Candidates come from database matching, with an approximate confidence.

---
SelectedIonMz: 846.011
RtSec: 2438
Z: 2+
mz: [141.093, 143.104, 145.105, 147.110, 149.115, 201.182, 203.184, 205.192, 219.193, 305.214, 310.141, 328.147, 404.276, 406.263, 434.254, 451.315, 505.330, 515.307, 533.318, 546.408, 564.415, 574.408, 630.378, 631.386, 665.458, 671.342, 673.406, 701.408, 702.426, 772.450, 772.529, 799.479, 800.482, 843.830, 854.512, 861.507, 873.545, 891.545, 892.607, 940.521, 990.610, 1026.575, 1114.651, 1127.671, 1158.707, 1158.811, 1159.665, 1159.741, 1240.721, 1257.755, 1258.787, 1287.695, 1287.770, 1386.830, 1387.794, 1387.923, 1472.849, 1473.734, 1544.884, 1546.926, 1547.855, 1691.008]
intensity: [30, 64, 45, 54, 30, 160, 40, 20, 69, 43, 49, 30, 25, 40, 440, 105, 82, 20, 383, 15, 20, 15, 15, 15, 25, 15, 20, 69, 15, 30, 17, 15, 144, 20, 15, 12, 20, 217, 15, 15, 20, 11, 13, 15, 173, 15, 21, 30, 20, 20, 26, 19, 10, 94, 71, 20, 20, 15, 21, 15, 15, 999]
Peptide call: [+304.2054]-EVPAVPETLK[+304.2054]
Confidence in the match: very strong
Mods: an iTRAQ 8-plex tag on the N-terminus and an iTRAQ 8-plex tag on K10; Formula: C63[13C]14H131N17[15N]2O22; Calculated monoisotopic mass: 1690.0126 Da; Source protein: Large ribosomal subunit protein uL30 (RPL7, P18124); Species: Homo sapiens; Neutral mass: 1690.007 Da; Order not fixed by the main ion series: P6-E7, T8-L9
Peaks accounted for: {"tag ion": 305.21, "internal PET-H2O": 310.14, "internal PET": 328.15, "a_1": 406.26, "b_1": 434.25, "y_1": 451.32, "a_2": 505.33, "b_2-H2O": 515.31, "b_2": 533.32, "b_3": 630.38, "y_3": 665.46, "b_4": 701.41, "b_5": 800.48, "y_5-H2O": 873.55, "y_5": 891.55, "y_6": 990.61, "b_7": 1026.58, "y_8": 1158.71, "b_9": 1240.72, "y_9": 1257.76, "parent": 1691.01}

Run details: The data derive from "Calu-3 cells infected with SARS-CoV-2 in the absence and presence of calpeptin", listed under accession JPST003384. The sample derives from Homo sapiens. Sample conditions: strain: Calu-3; material: cells. Peptides were produced with trypsin as the protease. The measurements were made on TripleTOF 5600.